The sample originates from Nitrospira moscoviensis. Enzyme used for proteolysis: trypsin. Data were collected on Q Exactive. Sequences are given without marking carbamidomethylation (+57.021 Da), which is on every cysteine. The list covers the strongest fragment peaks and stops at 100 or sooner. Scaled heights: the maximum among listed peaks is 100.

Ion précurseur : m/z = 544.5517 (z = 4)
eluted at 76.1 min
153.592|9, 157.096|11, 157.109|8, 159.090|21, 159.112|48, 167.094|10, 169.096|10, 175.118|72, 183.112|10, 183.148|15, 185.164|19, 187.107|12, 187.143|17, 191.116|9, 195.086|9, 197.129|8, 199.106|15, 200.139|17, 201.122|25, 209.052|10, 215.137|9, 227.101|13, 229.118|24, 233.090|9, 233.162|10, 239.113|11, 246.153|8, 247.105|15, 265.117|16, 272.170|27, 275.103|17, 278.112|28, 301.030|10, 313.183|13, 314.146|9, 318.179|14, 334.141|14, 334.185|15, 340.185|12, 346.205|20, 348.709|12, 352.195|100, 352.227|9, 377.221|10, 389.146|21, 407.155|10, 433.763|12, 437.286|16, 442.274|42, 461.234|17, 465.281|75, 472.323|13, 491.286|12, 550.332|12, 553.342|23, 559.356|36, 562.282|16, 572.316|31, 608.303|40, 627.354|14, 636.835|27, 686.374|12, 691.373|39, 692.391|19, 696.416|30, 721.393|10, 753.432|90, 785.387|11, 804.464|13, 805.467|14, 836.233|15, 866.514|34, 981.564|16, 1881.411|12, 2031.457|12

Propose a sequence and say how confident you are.
LTHIPEIVEYNIGHSIIAR (99%)

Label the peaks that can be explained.
  157.109 y1-H2O
  167.094 int GH-CO
  175.118 y1
  183.112 int SI-H2O
  187.143 a2
  195.086 int GH
  197.129 b2-H2O
  199.106 int PE-CO
  201.122 int SI
  215.137 b2
  227.101 int PE
  229.118 int VE
  239.113 int TH
  246.153 y2
  278.112 int YN
  334.185 b3-H2O
  340.185 int IPE
  348.709 y6^2
  352.195 b3
  377.221 y7^2
  389.146 int EYN-H2O
  407.155 int EYN
  433.763 y8^2
  437.286 a4
  465.281 b4
  472.323 y4
  559.356 y5
  572.316 y10^2
  636.835 y11^2
  686.374 y12^2
  691.373 b6
  696.416 y6
  753.432 y7
  804.464 b7
  866.514 y8

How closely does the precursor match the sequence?
The calculated m/z is 544.5535, so the error is -3.3 ppm.

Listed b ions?
b2, b3, b4, b6 and b7.

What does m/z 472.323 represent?
m/z 472.323 is labelled y4, which refers to the last 4 residues (IIAR), charge 1+.

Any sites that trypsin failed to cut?
Zero.